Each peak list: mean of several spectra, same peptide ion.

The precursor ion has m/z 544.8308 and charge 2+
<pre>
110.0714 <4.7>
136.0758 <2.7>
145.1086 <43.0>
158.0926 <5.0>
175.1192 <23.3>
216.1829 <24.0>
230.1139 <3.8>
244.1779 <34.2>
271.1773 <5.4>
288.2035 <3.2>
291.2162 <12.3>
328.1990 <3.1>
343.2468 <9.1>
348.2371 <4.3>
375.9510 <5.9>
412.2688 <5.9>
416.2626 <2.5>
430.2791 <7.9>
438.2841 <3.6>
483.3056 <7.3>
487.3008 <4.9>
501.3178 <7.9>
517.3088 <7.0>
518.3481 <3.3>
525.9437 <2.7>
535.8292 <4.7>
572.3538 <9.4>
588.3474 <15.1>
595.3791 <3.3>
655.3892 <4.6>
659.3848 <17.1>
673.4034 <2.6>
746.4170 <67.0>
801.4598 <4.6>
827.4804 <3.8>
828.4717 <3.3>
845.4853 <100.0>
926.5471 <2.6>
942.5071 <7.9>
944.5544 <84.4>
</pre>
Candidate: (+144.10)-VVSAATQLR
Chance of being right: 0.99
Elemental formula: C44[13C]3H85N14[15N]O14; Explained intensity: 74%; Residues the ladder does not order: none
Fragment ions: {"145.1086": "cleaved tag", "158.0926": "y1-NH3", "175.1192": "y1", "216.1829": "a1", "230.1139": "internal TQ", "244.1779": "b1", "271.1773": "y2-NH3", "288.2035": "y2", "343.2468": "b2", "412.2688": "b3-H2O", "416.2626": "y3", "430.2791": "b3", "483.3056": "b4-H2O", "501.3178": "b4", "517.3088": "y4", "535.8292": "p-H2O++", "572.3538": "b5", "588.3474": "y5", "655.3892": "b6-H2O", "659.3848": "y6", "673.4034": "b6", "746.4170": "y7", "801.4598": "b7", "827.4804": "y8-H2O", "828.4717": "y8-H2O isotope", "845.4853": "y8"}

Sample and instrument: The specimen is from Plasmodium falciparum. Which fragmentation method? HCD.